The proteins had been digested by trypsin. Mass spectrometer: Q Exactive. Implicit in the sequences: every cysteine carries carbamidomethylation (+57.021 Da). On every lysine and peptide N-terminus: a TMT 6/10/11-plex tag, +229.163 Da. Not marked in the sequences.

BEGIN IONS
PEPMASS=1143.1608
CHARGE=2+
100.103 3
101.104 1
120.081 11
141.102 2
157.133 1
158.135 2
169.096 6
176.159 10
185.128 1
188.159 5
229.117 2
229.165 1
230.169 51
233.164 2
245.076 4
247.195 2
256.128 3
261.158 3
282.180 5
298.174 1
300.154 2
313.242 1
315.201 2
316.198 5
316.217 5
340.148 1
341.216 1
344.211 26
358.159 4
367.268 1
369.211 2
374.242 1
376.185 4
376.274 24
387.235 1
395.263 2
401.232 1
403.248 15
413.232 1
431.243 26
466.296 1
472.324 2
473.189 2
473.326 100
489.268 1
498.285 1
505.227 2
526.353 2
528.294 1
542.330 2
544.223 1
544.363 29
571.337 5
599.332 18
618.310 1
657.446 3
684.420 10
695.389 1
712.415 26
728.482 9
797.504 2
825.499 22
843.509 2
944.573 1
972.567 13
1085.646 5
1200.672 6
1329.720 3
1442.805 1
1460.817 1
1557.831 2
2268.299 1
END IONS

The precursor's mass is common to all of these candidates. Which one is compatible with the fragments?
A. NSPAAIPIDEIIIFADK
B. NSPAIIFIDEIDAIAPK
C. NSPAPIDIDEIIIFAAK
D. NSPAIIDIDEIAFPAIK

The answer is B. The b and y ions that match come to 5 for A, 19 for B, 5 for C and 9 for D.

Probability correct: 99%
Peak labels: [(376.274, "y(1)"), (473.326, "y(2)"), (544.363, "y(3)"), (657.446, "y(4)"), (728.482, "y(5)"), (843.509, "y(6)"), (1460.817, "y(11)"), (344.211, "b(1)"), (431.243, "b(2)"), (528.294, "b(3)"), (599.332, "b(4)"), (712.415, "b(5)"), (825.499, "b(6)"), (972.567, "b(7)"), (1085.646, "b(8)"), (1200.672, "b(9)"), (1329.720, "b(10)"), (1442.805, "b(11)"), (1557.831, "b(12)"), (526.353, "y(3)-H2O"), (413.232, "b(2)-H2O"), (695.389, "b(5)-NH3"), (316.217, "a(1)"), (403.248, "a(2)"), (571.337, "a(4)"), (684.420, "a(5)"), (797.504, "a(6)"), (944.573, "a(7)"), (141.102, "int(PA-CO)"), (157.133, "int(AI-CO)"), (169.096, "int(PA)"), (185.128, "int(AI)"), (229.117, "int(ID)"), (233.164, "int(IF-CO)"), (245.076, "int(DE)"), (256.128, "int(SPA)"), (261.158, "int(IF)"), (282.180, "int(PAI)"), (300.154, "int(IDA)"), (340.148, "int(IDE-H2O)"), (358.159, "int(IDE)"), (369.211, "int(SPAI)"), (374.242, "int(IIF)"), (376.185, "int(FID)"), (395.263, "int(PAII)"), (473.189, "int(DEID)"), (489.268, "int(IFID)"), (505.227, "int(FIDE)"), (542.330, "int(PAIIF)"), (120.081, "Imm-F"), (230.169, "intact tag")]